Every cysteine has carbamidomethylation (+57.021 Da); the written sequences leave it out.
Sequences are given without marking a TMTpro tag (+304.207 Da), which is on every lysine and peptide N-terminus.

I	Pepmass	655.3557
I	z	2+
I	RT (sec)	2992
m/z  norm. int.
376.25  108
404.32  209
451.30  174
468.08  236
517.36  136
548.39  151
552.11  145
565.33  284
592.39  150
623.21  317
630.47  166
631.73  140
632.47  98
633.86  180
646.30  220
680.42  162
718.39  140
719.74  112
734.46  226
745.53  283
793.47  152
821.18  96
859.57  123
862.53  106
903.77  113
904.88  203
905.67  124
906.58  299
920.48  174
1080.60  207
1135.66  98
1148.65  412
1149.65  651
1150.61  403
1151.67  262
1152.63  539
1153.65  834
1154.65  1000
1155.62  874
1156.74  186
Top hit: GMVAAWSQR
P(correct): 0.90
Elemental formula: C51[13C]7H93N15[15N]2O15S; Theoretical neutral mass: 1308.6933 Da; Precursor error: +2.7 ppm; Intensity explained: 10%; Bond coverage: 4 of 8; Protein's organism: Homo sapiens; Order not shown by the fragments: G1-V3, S7-Q8
Ion assignments:
| m/z | ion |
|---|---|
| 592.39 | b3 |
| 646.30 | parent-H2O^2 |
| 718.39 | y6 |
| 734.46 | b5 |
| 920.48 | b6 |
| 1135.66 | b8 |

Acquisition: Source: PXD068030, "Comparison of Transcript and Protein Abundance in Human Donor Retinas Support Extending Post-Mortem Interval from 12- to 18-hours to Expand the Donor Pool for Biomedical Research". The sample under study is from Homo sapiens. Sample conditions: material: retina (macular punch inferior to fovea); mixed in multiplex: post-mortem interval 12 h and 18 h, 7 donors; fraction: high pH fraction 30% acetonitrile. Proteolysis was carried out with trypsin. Acquired on Orbitrap Eclipse with CID. Fragment masses are of low resolution, good to about 0.5 m/z.